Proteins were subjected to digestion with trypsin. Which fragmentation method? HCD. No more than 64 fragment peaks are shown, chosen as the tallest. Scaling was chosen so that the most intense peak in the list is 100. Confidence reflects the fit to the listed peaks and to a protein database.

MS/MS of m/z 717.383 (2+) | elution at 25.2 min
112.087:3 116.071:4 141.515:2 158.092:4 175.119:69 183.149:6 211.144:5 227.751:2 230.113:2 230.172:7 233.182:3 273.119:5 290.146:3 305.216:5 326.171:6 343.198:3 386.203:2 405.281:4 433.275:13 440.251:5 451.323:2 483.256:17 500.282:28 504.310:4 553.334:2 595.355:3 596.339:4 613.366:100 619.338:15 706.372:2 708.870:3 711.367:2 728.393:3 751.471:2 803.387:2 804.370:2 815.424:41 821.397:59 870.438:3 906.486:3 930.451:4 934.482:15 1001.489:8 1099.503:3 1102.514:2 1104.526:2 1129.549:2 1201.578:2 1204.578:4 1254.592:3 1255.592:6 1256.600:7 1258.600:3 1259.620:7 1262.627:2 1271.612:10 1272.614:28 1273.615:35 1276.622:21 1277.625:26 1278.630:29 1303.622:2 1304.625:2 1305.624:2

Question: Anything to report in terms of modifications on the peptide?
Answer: Yes (a TMTpro tag on the N-terminus).

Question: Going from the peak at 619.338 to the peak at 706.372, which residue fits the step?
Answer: The spacing of 87.034 matches serine (S), whose residue mass is 87.032.

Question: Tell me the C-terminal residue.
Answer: Arginine, written R.

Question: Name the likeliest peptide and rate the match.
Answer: [TMTpro]-QADSDIPLDR (confident)

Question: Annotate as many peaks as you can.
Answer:
m/z 112.09: immonium R-NH3
m/z 158.09: y1-NH3
m/z 175.12: y1
m/z 183.15: internal IP-CO
m/z 211.14: internal IP
m/z 273.12: y2-NH3
m/z 290.15: y2
m/z 305.22: cleaved tag
m/z 326.17: internal DIP
m/z 386.20: y3-NH3
m/z 405.28: a1
m/z 433.28: b1
m/z 483.26: y4-NH3
m/z 500.28: y4
m/z 504.31: b2
m/z 595.36: y5-H2O
m/z 596.34: y5-NH3
m/z 613.37: y5
m/z 619.34: b3
m/z 706.37: b4
m/z 708.87: prec-NH3++
m/z 711.37: y6-NH3
m/z 728.39: y6
m/z 803.39: b5-H2O
m/z 804.37: b5-NH3
m/z 815.42: y7
m/z 821.40: b5
m/z 906.49: a6
m/z 930.45: y8
m/z 934.48: b6
m/z 1001.49: y9

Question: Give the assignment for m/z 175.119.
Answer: The signal at m/z 175.119 corresponds to y1, namely the last residue (R), charge 1+.

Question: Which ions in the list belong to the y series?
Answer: y1, y2, y4, y5, y6, y7, y8 and y9.

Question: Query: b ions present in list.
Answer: b1, b2, b3, b4, b5 and b6.

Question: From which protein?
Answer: Large ribosomal subunit protein mL62 (MRPL58, Q14197), residues 67 to 76.